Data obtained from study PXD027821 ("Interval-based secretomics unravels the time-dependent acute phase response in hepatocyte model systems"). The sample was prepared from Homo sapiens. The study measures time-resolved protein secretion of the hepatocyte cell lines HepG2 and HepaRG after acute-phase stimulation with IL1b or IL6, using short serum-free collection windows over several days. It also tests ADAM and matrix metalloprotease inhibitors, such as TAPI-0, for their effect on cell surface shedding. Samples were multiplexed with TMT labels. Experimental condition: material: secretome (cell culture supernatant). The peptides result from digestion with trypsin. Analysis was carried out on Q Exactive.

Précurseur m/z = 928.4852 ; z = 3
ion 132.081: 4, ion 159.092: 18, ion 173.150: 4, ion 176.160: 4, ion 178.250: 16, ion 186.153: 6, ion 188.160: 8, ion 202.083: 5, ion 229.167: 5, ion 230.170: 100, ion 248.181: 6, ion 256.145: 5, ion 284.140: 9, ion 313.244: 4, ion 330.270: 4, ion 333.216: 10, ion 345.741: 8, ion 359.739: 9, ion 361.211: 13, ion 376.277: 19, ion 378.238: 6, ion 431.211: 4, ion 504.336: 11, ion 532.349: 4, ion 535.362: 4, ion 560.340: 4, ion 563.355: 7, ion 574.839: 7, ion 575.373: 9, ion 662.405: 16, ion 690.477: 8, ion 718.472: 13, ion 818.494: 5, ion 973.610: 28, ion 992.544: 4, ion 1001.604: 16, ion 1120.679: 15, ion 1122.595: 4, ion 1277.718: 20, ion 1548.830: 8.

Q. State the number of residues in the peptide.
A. Residue count: 18.

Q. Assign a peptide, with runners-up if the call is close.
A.
  [+229.1629]-MK[+229.1629]PWFEVGDENSGWSAQK[+229.1629], very high, 99%

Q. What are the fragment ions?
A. 159.09 [immonium W], 202.08 [internal NS], 230.17 [whole tag], 256.15 [internal PW-CO], 284.14 [internal PW], 333.22 [a_1+], 359.74 [b_2++], 361.21 [b_1+], 376.28 [y_1+], 431.21 [internal PWF], 504.34 [y_2+], 574.84 [b_5++], 575.37 [y_3+], 662.41 [y_4+], 690.48 [a_2+], 718.47 [b_2+], 973.61 [a_4+], 992.54 [y_7+], 1001.60 [b_4+], 1277.72 [b_6+], 1548.83 [b_9+]

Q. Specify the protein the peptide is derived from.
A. General vesicular transport factor p115 (USO1, O60763), residues 259 to 276.

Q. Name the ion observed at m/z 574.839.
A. m/z 574.839 is labelled b_5++, which refers to the first 5 residues (MKPWF), charge 2+.

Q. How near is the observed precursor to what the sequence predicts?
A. The theoretical m/z is 928.4859, which gives an error of -0.7 ppm.